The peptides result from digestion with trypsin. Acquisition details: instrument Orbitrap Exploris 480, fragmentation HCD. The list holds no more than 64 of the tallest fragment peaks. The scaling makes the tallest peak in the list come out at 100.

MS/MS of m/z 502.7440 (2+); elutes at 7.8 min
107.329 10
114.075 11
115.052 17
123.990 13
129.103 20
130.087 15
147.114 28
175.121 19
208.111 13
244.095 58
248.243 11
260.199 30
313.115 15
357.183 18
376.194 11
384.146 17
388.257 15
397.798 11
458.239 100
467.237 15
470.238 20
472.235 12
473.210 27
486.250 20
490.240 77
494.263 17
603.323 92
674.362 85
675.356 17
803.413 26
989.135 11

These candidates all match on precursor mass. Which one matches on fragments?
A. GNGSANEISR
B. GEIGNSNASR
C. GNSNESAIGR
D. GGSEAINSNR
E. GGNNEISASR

Final answer: D, GGSEAINSNR. Matching the b and y ions to the spectrum gives 1 for A, 2 for B, 1 for C, 7 for D and 2 for E.

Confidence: very strong, 99%
Interpreted peaks: 603.323 -> y5; 674.362 -> y6; 490.240 -> y4; 473.210 -> y4-NH3; 803.413 -> y7; 175.121 -> y1; 115.052 -> b2; 384.146 -> b5-H2O; 313.115 -> b4-H2O; 472.235 -> y4-H2O; 376.194 -> y3